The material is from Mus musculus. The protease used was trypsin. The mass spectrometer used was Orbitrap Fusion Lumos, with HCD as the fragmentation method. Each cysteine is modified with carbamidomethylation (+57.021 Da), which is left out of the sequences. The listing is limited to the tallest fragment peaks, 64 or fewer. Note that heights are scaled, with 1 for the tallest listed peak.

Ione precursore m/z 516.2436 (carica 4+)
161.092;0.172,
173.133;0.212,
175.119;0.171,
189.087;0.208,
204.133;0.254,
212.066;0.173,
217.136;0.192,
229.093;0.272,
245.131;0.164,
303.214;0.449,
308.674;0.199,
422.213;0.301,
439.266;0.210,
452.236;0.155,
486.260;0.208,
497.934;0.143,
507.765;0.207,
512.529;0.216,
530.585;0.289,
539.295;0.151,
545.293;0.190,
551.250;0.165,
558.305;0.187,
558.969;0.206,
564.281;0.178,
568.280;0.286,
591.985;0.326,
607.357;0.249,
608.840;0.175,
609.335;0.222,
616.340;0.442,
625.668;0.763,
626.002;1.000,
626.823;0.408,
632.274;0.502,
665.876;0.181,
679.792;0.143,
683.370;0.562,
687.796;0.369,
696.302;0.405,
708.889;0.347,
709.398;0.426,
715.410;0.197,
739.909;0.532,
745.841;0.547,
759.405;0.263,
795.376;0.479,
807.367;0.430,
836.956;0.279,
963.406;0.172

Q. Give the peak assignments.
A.
| m/z | ion |
|---|---|
| 204.13 | y2 +GK |
| 551.25 | y5 +MSE |
| 963.41 | y8 +HQM(ox) |
| 632.27 | y11^2+ +GDK |
| 696.30 | y12^2+ +Q |
| 745.84 | y13^2+ +V |
| 795.38 | y14^2+ +V |
| 530.59 | y14^3+ |
| 568.28 | y15^3+ +I |
| 229.09 | b2 +NN |
| 687.80 | y12-NH3^2+ |
| 212.07 | b2-NH3 |

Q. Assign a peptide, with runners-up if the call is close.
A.
- NNMIVVQGDKHQM(ox)MSEGK - 90%
- NNMIVVQGDKHQMM(ox)SEGK - 5%
The site of the modification is ambiguous.